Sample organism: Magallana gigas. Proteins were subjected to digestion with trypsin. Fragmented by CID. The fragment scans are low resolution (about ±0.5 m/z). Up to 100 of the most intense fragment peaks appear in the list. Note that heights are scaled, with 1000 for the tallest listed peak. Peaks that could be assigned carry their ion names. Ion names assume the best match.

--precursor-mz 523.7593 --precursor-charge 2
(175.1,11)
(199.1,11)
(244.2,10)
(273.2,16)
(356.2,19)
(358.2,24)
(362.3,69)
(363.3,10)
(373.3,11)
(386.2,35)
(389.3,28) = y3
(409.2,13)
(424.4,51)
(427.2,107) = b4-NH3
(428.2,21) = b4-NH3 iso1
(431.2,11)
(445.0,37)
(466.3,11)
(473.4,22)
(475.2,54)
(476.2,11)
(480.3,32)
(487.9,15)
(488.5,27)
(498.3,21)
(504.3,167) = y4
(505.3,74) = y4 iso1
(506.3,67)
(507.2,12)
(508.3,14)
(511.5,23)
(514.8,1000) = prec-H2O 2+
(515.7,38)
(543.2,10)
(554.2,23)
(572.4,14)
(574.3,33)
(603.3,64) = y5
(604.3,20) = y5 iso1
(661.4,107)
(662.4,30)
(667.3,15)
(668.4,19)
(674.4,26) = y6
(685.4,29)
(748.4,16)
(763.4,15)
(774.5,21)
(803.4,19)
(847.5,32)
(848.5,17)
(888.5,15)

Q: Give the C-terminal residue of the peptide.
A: Arginine [R].

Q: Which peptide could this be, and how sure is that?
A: QDEAVDTLR (confidence 99%)

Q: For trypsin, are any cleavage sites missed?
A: There are none.

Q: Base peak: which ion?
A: At m/z 514.8: prec-H2O 2+, corresponding to the whole peptide after loss of water.